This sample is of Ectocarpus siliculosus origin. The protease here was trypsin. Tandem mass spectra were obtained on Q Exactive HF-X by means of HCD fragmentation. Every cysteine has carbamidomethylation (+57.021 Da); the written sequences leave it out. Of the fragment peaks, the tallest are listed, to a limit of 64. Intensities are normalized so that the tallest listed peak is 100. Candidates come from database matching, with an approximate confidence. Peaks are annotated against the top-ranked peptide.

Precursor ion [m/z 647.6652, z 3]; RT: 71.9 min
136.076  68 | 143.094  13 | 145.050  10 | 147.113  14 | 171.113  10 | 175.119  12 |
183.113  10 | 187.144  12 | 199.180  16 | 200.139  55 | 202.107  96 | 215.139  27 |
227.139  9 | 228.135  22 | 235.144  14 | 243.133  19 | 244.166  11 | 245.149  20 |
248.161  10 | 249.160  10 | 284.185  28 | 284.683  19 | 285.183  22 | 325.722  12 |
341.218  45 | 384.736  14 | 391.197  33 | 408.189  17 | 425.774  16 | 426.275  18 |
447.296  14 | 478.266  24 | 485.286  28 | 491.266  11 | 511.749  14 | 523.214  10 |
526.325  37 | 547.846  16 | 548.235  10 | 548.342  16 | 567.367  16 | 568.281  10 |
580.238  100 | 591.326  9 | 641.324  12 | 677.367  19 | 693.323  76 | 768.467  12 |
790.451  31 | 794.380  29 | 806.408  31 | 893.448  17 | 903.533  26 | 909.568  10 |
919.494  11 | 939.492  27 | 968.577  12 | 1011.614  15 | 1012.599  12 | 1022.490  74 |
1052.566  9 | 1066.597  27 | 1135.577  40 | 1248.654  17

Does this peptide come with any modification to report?
No modifications to list.

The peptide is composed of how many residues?
Length: 16 residues.

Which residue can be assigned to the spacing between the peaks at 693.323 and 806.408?
Here the gap is 113.085, a match for leucine or isoleucine (L/I) with its residue mass of 113.084.

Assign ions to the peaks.
147.113  y1 +K
248.161  y2 +T
408.189  y3 +C
523.214  y4 +D
580.238  y5 +G
693.323  y6 +L
806.408  y7 +L
919.494  y8 +L
794.380  b6
893.448  b7 +V
1022.490  b8 +E
511.749  b8²⁺
1135.577  b9 +L
1248.654  b10 +L
136.076  immonium Y

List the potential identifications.
YFRPTEVELLLGDCTK - 0.99

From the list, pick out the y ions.
y1, y2, y3, y4, y5, y6, y7 and y8.

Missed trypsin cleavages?
None were missed.

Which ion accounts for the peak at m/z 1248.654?
The signal at m/z 1248.654 corresponds to b10, namely the first 10 residues (YFRPTEVELL), charge 1+.

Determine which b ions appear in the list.
b6, b7, b8, b9 and b10.